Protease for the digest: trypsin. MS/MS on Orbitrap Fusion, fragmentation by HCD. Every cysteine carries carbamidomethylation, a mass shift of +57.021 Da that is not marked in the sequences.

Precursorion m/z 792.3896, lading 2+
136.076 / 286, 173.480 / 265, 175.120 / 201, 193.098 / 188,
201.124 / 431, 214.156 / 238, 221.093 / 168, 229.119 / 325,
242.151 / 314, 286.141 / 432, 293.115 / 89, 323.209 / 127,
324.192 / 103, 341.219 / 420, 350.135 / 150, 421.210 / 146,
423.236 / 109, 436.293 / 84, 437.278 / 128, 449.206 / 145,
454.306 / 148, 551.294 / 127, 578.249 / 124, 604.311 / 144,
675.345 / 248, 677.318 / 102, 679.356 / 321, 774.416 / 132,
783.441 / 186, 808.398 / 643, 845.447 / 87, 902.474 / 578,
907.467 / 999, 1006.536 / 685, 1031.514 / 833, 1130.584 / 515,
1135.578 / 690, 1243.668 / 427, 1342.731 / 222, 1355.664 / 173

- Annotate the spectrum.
  907.47 is y7, 1135.58 is y9, 1006.54 is y8, 808.40 is y6, 286.14 is b3, 201.12 is a2, 229.12 is b2, 679.36 is y5, 136.08 is immonium Y, 175.12 is y1, 193.10 is int(GY-CO), 1355.66 is y11, 221.09 is int(GY), 350.14 is int(GYE), 421.21 is a4, 449.21 is b4, 551.29 is y4, 578.25 is b5, 423.24 is y3, 677.32 is b6, 293.12 is int(YE)

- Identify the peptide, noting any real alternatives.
  DLGYEVVEQQFTR
Reliability: confident, 99%
Probable second peptide in the scan: QLVLVEGAVASVQDR/2 at m/z 792.44, with 242.15 is b2, 341.22 is b3, 454.31 is b4, 604.31 is y5, 675.35 is y6, 774.42 is y7, 845.45 is y8, 902.47 is y9, 1031.51 is y10, 1130.58 is y11, 1243.67 is y12, 1342.73 is y13